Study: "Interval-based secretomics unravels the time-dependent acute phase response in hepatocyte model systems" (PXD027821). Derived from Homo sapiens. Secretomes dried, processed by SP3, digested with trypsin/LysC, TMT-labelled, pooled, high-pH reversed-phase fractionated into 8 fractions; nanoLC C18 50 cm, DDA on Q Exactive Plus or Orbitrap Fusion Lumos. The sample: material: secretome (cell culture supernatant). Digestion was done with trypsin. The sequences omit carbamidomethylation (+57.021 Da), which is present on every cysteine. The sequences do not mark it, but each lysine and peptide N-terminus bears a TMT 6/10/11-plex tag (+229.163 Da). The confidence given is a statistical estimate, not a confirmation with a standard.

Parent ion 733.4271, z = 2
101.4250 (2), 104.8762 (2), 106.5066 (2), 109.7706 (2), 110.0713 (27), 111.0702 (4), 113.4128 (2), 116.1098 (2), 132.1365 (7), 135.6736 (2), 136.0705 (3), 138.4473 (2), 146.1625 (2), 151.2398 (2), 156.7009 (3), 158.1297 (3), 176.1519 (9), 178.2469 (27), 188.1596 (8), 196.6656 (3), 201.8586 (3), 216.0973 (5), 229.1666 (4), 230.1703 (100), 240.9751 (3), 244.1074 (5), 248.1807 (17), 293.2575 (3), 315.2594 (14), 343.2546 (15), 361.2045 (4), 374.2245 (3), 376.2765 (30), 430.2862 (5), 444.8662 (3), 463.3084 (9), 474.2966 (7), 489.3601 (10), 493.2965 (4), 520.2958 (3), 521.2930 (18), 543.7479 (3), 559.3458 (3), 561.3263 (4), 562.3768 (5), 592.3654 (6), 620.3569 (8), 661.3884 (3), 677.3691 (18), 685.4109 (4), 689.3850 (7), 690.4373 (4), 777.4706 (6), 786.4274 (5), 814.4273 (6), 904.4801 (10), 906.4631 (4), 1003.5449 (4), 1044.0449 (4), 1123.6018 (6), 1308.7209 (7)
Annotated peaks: y1 (376.2765) | y2 (463.3084) | y3 (562.3768) | y4 (690.4373) | y5 (777.4706) | y8 (1123.6018) | b1 (343.2546) | b2 (474.2966) | b3 (561.3263) | b4 (689.3850) | b6 (904.4801) | b7 (1003.5449) | a1 (315.2594) | a4 (661.3884) | intact tag (230.1703)
Likeliest peptide: IMSQSQVSK
Posterior probability: 99%
Alternatives: none
Modified residues: only the fixed ones
Formula: C57[13C]8H114N14[15N]2O19S
Precursor error: +1.4 ppm
Matched intensity: 45%
Bonds covered: 8 of 8
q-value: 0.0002
Protein: Double-strand break repair protein MRE11 (MRE11, P49959)
Protein positions: 674-682
Protein's organism: Homo sapiens
Order taken from the database: none